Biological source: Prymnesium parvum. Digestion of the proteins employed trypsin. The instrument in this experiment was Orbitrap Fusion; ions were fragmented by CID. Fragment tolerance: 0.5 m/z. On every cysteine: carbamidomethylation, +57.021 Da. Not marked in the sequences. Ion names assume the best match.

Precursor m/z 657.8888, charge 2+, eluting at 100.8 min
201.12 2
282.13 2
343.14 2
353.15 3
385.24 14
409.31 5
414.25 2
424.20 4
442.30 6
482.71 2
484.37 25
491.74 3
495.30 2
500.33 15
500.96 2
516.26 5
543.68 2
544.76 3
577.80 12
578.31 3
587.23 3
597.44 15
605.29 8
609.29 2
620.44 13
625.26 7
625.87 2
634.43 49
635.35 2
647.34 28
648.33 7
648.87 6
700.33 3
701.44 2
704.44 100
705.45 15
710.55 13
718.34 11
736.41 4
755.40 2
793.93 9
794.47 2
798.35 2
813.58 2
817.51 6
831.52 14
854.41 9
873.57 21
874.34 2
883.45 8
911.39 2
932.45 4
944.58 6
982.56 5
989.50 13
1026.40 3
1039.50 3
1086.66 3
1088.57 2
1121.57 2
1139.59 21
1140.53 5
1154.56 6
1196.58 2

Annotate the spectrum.
201.12 a2; 282.13 b3-H2O; 353.15 b4-H2O; 414.25 a5; 424.20 b5-H2O; 442.30 b5; 484.37 y4; 587.23 b6-H2O; 597.44 y5; 605.29 b6; 648.87 precursor-H2O^2+; 700.33 b7-H2O; 710.55 y6; 718.34 b7; 813.58 b8-H2O; 831.52 b8; 873.57 y7; 944.58 y8; 1086.66 y10

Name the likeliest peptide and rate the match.
EVAAAYIIPLVR
Conf.: very high, 99%

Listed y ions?
y4, y5, y6, y7, y8 and y10.